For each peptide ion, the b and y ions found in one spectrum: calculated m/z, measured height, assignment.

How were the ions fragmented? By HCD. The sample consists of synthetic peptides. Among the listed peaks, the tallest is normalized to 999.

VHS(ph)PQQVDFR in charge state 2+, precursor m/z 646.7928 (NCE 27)
'175.119' '150' y1
'237.135' '719' b2
'322.187' '819' y2
'404.133' '240' b3
'437.214' '100' y3
'536.283' '60' y4
'597.259' '579' y9^2
'664.341' '80' y5
'889.453' '999' y7
'971.398' '280' b8
'1056.451' '480' y8

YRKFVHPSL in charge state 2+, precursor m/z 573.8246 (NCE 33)
'110.071' '50' immonium H
'219.134' '130' y2
'298.171' '40' b4^2
'316.187' '709' y3
'320.172' '30' b2
'416.235' '330' b6^2
'448.267' '20' b3
'453.246' '30' y4
'464.761' '110' b7^2
'508.277' '110' b8^2
'595.335' '40' b4
'694.404' '140' b5
'827.477' '20' y7
'831.462' '999' b6

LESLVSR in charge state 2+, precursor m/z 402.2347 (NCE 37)
'175.119' '370' y1
'243.134' '180' b2
'262.151' '190' y2
'330.166' '80' b3
'361.219' '230' y3
'474.303' '120' y4
'561.336' '999' y5
'690.378' '350' y6

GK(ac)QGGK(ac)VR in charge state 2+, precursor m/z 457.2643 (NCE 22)
'175.119' '60' y1
'228.134' '869' b2
'274.187' '40' y2
'343.701' '130' y6^2
'356.193' '220' b3
'413.214' '30' b4
'428.754' '70' y7^2
'444.293' '30' y3
'470.236' '20' b5
'501.314' '80' y4
'558.336' '709' y5
'640.341' '10' b6
'686.394' '999' y6
'739.410' '30' b7

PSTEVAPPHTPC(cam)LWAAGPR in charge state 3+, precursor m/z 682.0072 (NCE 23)
'185.092' '20' b2
'415.182' '30' b4
'458.730' '10' b9^2
'509.254' '40' b10^2
'514.251' '50' b5
'564.785' '10' y10^2
'585.288' '40' b6
'682.341' '999' b7
'730.367' '130' y13^2
'765.885' '80' y14^2
'815.420' '40' y15^2
'879.941' '20' y16^2
'930.461' '50' y8
'973.981' '20' y18^2
'1027.514' '40' y9

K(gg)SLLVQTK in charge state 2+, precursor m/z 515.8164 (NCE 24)
'147.113' '270' y1
'248.160' '470' y2
'330.177' '410' b2
'376.219' '629' y3
'443.261' '410' b3
'475.287' '579' y4
'556.345' '380' b4
'588.372' '529' y5
'655.414' '470' b5
'701.456' '999' y6
'783.472' '340' b6
'788.488' '709' y7
'884.520' '250' b7

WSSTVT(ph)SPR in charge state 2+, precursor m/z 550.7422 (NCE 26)
'175.119' '100' y1
'272.172' '250' y2
'274.119' '500' b2
'359.204' '280' y3
'414.187' '80' y7^2
'457.703' '70' y8^2
'540.218' '180' y4
'639.286' '100' y5
'740.334' '290' y6
'827.366' '999' y7
'914.398' '689' y8

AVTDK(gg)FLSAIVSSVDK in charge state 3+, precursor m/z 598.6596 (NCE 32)
'147.113' '60' y1
'171.113' '320' b2
'262.140' '200' y2
'272.160' '80' b3
'317.674' '20' y6^2
'361.208' '80' y3
'374.216' '30' y7^2
'387.187' '10' b4
'388.701' '10' b6^2
'448.240' '190' y4
'488.759' '20' b8^2
'524.277' '10' b9^2
'535.272' '759' y5
'629.325' '40' b5
'634.341' '999' y6
'704.396' '80' y12^2
'747.425' '420' y7
'761.909' '20' y13^2
'776.394' '150' b6
'812.433' '70' y14^2
'818.462' '270' y8
'889.478' '70' b7
'905.494' '529' y9
'976.510' '50' b8
'1018.578' '170' y10
'1047.547' '160' b9
'1160.631' '30' b10
'1165.646' '120' y11

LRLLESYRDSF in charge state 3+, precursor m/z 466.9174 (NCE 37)
'166.086' '470' y1
'253.118' '50' y2
'270.192' '849' b2
'383.277' '839' b3
'496.361' '899' b4
'516.303' '90' b8^2
'524.246' '360' y4
'573.817' '480' b9^2
'617.333' '150' b10^2
'625.403' '370' b5
'643.330' '50' y10^2
'687.310' '410' y5
'712.435' '110' b6
'774.342' '999' y6
'903.384' '210' y7

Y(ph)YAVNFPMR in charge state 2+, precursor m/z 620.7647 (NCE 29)
'175.119' '70' y1
'403.212' '480' y3
'407.100' '649' b2
'478.137' '390' b3
'499.250' '20' y8^2
'550.281' '350' y4
'577.206' '40' b4
'664.324' '859' y5
'763.392' '669' y6
'834.429' '999' y7
'838.317' '40' b6
'997.492' '40' y8